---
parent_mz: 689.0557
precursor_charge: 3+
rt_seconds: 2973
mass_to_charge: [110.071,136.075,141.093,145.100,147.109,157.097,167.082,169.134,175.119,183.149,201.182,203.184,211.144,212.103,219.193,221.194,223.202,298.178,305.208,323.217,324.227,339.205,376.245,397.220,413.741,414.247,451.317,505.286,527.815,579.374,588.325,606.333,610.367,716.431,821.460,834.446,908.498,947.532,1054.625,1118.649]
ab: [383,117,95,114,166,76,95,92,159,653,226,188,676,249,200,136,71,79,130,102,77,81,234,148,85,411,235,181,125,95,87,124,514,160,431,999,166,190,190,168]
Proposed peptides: {"(+304.21)-AETLDIPLSPNPVPAAR": 0.99}
PTMs: an iTRAQ 8-plex tag on the N-terminus
Formula: C85[13C]7H153N24[15N]O28
Matched intensity: 63%
Bond coverage: 10 of 16
Order taken from the database: L4-D5, P7-L8, P10-N11, P12-V13, P14-A16
Marked peaks:
- 834.446: b_5+
- 211.144: int(IP)
- 183.149: int(IP-CO)
- 610.367: y_6+
- 821.460: y_8+
- 414.247: y_4+
- 212.103: int(PN)
- 376.245: b_1+
- 947.532: b_6+
- 505.286: b_2+
- 1118.649: y_11+
- 908.498: y_9+
- 175.119: y_1+
- 397.220: y_4-NH3+
- 606.333: b_3+
- 588.325: b_3-H2O+
- 324.227: int(IPL)

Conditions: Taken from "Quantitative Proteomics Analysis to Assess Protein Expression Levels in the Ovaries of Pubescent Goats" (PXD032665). The sample was prepared from Capra hircus. The sample: strain: Anhui white goat; material: ovary; itraq mix: prepubertal and pubertal ovaries. The digesting enzyme was trypsin. Tandem mass spectra were obtained on Q Exactive HF.